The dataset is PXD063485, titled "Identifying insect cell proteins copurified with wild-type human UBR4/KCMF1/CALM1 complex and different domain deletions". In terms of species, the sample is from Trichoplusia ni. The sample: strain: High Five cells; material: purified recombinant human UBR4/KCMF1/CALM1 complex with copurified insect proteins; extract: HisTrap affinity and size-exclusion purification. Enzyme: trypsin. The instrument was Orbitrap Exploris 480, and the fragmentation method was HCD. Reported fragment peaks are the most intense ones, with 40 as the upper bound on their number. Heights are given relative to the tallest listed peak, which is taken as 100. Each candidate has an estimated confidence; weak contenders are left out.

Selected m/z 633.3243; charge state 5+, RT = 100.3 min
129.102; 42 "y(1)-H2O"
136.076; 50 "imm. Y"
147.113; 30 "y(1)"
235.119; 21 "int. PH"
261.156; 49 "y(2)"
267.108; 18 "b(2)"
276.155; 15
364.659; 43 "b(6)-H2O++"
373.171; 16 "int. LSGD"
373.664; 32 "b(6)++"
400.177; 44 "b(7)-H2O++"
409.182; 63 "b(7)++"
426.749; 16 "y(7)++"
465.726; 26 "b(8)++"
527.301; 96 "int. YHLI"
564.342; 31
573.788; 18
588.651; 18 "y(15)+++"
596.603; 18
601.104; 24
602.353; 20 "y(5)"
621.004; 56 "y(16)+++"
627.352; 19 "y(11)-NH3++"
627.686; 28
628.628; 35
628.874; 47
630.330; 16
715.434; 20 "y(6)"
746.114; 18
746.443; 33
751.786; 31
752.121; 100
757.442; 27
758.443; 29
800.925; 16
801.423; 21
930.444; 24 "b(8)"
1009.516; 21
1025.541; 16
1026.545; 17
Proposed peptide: EHEVHNALLSGDPHDQLAIAYHLIIDNK
Certainty: very likely, 90%
Modified residues: none
Elemental formula: C140H216N40O44
Cleavages seen: 11 of 27
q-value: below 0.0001
Precursor neutral mass: 3161.585 Da